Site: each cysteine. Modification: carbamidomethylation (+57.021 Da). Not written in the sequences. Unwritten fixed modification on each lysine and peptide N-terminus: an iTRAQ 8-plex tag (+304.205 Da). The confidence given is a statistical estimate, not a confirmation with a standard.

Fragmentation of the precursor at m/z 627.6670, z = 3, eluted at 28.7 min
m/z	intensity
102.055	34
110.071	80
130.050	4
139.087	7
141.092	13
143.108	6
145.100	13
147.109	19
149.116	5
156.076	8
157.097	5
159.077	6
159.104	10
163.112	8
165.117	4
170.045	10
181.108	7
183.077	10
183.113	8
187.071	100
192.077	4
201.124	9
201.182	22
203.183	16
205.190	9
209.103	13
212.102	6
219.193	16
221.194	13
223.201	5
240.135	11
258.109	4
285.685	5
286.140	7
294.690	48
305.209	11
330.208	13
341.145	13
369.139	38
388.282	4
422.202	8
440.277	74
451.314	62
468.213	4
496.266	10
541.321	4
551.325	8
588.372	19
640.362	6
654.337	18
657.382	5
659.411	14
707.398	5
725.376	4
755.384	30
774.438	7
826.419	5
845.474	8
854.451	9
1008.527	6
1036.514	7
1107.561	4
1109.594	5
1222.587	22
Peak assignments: 110.071 [imm H] | 451.314 [y1] | 294.690 [y2^2] | 102.055 [imm E] | 755.384 [b5-17] | 1222.587 [b9] | 588.372 [y2] | 659.411 [y3] | 330.208 [y3^2] | 305.209 [whole tag] | 496.266 [y6-17^2] | 845.474 [y5] | 1036.514 [b7] | 774.438 [y4] | 286.140 [int(GEV)] | 1008.527 [y6] | 1109.594 [y7] | 1107.561 [b8] | 258.109 [int(AGE)]
Best hit: Q[Ammonia-loss]AGEVTYADAHK
Match confidence: 70%
Alternatives: none of these (confidence 30%)
Precursor neutral mass: 1879.979 Da

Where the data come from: The sample was sourced from Capra hircus. The sample: strain: Anhui white goat; material: ovary; itraq mix: prepubertal and pubertal ovaries. Cleavage enzyme: trypsin. Instrument for these spectra: Q Exactive HF.